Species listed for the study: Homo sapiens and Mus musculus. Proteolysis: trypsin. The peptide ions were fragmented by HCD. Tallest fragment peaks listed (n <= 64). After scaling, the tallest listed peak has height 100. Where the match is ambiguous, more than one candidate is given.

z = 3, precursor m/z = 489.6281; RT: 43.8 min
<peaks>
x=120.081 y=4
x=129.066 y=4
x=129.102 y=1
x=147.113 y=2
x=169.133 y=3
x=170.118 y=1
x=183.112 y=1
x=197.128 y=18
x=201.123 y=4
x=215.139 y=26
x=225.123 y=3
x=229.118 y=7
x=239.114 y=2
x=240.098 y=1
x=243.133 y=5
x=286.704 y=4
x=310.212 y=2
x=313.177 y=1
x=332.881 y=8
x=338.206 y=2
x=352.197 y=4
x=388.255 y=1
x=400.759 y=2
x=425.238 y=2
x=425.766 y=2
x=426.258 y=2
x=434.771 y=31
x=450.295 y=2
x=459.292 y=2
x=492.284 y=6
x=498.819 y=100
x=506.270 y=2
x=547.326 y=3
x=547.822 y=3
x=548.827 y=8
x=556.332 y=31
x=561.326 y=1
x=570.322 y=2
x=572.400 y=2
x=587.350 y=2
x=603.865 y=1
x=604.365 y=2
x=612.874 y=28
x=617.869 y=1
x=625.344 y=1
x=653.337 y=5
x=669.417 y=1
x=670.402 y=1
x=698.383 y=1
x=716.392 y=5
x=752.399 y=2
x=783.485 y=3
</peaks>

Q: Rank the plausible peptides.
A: EIIDPVLDRIRK
Confidence: 99%
Other candidates: none close

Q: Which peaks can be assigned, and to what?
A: 129.10 is y1-H2O, 147.11 is y1, 169.13 is int PV-CO, 197.13 is int PV, 201.12 is int ID-CO, 215.14 is a2, 225.12 is b2-H2O, 229.12 is int ID, 243.13 is b2, 286.70 is y4++, 310.21 is int PVL, 338.21 is b3-H2O, 400.76 is y6++, 425.24 is int IDPV, 450.30 is y7++, 498.82 is y8++, 547.33 is y9-H2O++, 547.82 is y9-NH3++, 556.33 is y9++, 572.40 is y4, 603.87 is y10-H2O++, 604.37 is y10-NH3++, 612.87 is y10++, 669.42 is y11++, 670.40 is y5-NH3, 783.49 is y6-NH3
Likely interfering peptide: THLPGFVEQAGALK/3 at m/z 489.94, with 239.11 is b2, 352.20 is b3, 388.26 is y4, 459.29 is y5, 506.27 is b5, 587.35 is y6, 653.34 is b6, 716.39 is y7